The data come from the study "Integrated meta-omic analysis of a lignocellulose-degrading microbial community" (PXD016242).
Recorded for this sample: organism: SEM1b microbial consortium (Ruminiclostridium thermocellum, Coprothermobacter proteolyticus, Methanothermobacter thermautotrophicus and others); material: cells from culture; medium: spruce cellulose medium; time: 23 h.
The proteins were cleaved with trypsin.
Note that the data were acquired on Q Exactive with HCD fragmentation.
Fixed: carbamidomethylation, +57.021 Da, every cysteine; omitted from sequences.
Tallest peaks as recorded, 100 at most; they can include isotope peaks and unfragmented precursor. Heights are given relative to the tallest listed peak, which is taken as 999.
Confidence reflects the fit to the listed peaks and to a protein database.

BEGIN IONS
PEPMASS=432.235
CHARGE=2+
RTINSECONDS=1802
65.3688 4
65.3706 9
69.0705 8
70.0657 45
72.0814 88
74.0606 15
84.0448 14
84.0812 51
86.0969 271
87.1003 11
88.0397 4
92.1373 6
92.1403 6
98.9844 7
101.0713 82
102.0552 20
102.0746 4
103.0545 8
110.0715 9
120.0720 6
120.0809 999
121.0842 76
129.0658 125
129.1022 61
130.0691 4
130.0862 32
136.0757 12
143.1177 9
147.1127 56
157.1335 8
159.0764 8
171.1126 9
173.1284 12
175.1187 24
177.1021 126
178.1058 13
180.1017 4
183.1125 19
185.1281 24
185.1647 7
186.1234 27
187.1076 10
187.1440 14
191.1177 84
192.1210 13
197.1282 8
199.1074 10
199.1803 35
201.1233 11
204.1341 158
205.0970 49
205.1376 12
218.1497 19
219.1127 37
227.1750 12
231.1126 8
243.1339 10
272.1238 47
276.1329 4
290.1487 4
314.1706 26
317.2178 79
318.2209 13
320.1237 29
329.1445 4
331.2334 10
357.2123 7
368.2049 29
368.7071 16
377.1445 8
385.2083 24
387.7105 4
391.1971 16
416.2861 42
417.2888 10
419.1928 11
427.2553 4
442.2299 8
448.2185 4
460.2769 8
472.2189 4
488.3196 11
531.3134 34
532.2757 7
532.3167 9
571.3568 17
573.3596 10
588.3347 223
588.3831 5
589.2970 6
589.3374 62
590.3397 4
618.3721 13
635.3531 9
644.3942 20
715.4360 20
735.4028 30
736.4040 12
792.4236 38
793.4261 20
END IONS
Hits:
1. AGFGDVIGK (prob. 99%)
Molecular formula: C39H62N10O12
Bonds covered: 8 of 8
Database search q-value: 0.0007
Protein: Glycerol-1-phosphate dehydrogenase [NAD(P)+] (egsA3, L7VQF1)
Assigned peaks: y1 at 147.1127, y2 at 204.1341, y3 at 317.2178, y4 at 416.2861, y5 at 531.3134, y6 at 588.3347, y7 at 735.4028, y7 2+ at 368.2049, y8 at 792.4236, b2 at 129.0658, b3 at 276.1329, y1-H2O at 129.1022, y1-NH3 at 130.0862, y2-H2O at 186.1234, y2-NH3 at 187.1076, y8-H2O 2+ at 387.7105, a2 at 101.0713, internal IG-CO at 143.1177, internal IG at 171.1126, internal GF-CO at 177.1021, internal GF at 205.0970, internal GDV at 272.1238, internal FGD at 320.1237, internal GFGD at 377.1445, internal GDVI at 385.2083, internal FGDV at 419.1928, imm V at 72.0814, imm K-NH3 at 84.0812, imm L/I at 86.0969, imm D at 88.0397, imm F at 120.0809, imm L/I isotope at 87.1003, a2 isotope at 102.0746, imm F isotope at 121.0842, b2 isotope at 130.0691, internal GF-CO isotope at 178.1058, y2 isotope at 205.1376, y3 isotope at 318.2209, y7 2+ isotope at 368.7071, y4 isotope at 417.2888, y5 isotope at 532.3167, y6 isotope at 589.3374, y6 2nd isotope at 590.3397, y7 isotope at 736.4040, y8 isotope at 793.4261